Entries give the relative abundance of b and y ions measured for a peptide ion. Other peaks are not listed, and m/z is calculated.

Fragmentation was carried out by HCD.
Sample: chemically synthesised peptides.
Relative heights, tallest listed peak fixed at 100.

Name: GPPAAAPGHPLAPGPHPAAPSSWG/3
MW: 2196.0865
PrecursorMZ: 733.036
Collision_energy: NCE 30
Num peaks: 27
155.081 65 b2
252.134 15 b3
262.119 17 y2
323.171 15 b4
349.151 6 y3
394.208 16 b5
465.246 21 b6
533.235 23 y5
604.273 5 y6
713.373 4 b16^2
721.365 7 y15^2
772.362 18 y8
797.418 6 b18^2
832.936 14 b19^2
866.931 36 y18^2
902.450 16 y19^2
924.979 6 b21^2
937.968 16 y20^2
968.495 30 b22^2
973.487 11 y21^2
1022.013 100 y22^2
1037.553 5 b12
1160.548 19 y12
1231.585 6 y13
1425.739 3 b16
1441.722 19 y15
1732.855 2 y18

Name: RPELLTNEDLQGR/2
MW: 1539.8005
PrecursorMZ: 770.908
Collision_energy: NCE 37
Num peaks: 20
175.119 41 y1
232.140 11 y2
254.161 18 b2
383.204 15 b3
473.283 100 y4
496.288 11 b4
588.310 19 y5
609.372 9 b5
710.420 7 b6
824.462 9 b7
831.396 9 y7
932.443 25 y8
953.505 12 b8
1045.527 13 y9
1068.532 88 b9
1158.611 18 y10
1181.616 11 b10
1287.654 13 y11
1366.696 6 b12
1384.707 44 y12

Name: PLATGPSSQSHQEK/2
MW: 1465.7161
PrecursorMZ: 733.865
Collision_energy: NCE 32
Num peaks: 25
211.144 97 b2
276.155 8 y2
282.181 70 b3
383.229 31 b4
404.214 14 y3
440.250 12 b5
514.244 17 y9^2
541.273 17 y4
542.755 27 y10^2
593.278 23 y11^2
596.291 6 b12^2
628.305 21 y5
628.797 56 y12^2
660.813 11 b13^2
685.339 17 y13^2
756.363 4 y6
843.396 10 y7
930.428 8 y8
1027.480 71 y9
1063.517 7 b11
1084.502 100 y10
1185.549 77 y11
1191.575 4 b12
1256.587 70 y12
1369.671 10 y13

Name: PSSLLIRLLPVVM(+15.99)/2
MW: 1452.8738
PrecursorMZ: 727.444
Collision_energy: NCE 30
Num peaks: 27
166.053 62 y1
185.092 9 b2
265.122 93 y2
272.124 6 b3
364.190 3 y3
384.242 3 b7^2
385.208 10 b4
440.784 9 b8^2
461.243 94 y4
497.326 14 b9^2
498.292 8 b5
545.853 36 b10^2
574.327 4 y5
595.387 16 b11^2
611.376 3 b6
644.921 3 b12^2
767.477 7 b7
843.512 8 y7
880.561 13 b8
956.596 13 y8
993.646 100 b9
1069.680 13 y9
1182.764 3 y10
1189.767 44 b11
1269.796 8 y11
1288.835 26 b12
1356.828 6 y12

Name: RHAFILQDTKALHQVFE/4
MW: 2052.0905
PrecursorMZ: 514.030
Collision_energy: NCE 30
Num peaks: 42
147.587 7 b2^2
148.060 60 y1
183.106 9 b3^2
256.640 26 b4^2
294.167 25 b2
295.129 87 y2
313.182 27 b5^2
361.530 1 b9^3
365.204 46 b3
369.724 15 b6^2
394.197 3 y3
433.753 41 b7^2
465.602 1 b12^3
476.921 2 y12^3
486.269 3 y8^2
491.267 32 b8^2
511.288 47 b13^3
512.273 80 b4
522.256 4 y4
536.793 14 y9^2
541.791 6 b9^2
553.974 100 b14^3
586.997 20 b15^3
594.306 3 y10^2
605.838 2 b10^2
625.357 71 b5
641.357 13 b11^2
658.336 9 y11^2
659.315 8 y5
697.899 16 b12^2
714.878 15 y12^2
738.441 23 b6
766.428 63 b13^2
771.420 7 y13^2
830.458 7 b14^2
843.436 6 y7
866.500 4 b7
879.992 1 b15^2
971.531 1 y8
981.526 5 b8
1072.579 2 y9
1187.605 1 y10

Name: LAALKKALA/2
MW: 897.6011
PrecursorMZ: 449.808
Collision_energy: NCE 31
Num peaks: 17
185.128 100 b2
203.139 18 y2
256.166 37 b3
313.223 16 b6^2
322.229 18 y6^2
348.742 5 b7^2
357.747 81 y7^2
393.266 92 y8^2
402.271 34 y4
405.284 5 b8^2
497.345 8 b5
530.366 57 y5
625.440 61 b6
643.450 35 y6
696.477 41 b7
714.487 52 y7
785.524 26 y8

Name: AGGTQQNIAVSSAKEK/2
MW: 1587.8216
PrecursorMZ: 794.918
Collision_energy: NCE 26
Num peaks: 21
276.155 7 y2
287.135 6 b4
404.250 9 y3
415.194 10 b5
543.252 22 b6
562.320 15 y5
649.352 87 y6
651.854 11 y12^2
702.378 11 y13^2
721.865 6 b15^2
730.889 37 y14^2
748.420 28 y7
759.400 20 y15^2
770.379 30 b8
819.457 100 y8
841.416 9 b9
932.541 25 y9
940.485 16 b10
1046.584 55 y10
1174.643 39 y11
1302.701 10 y12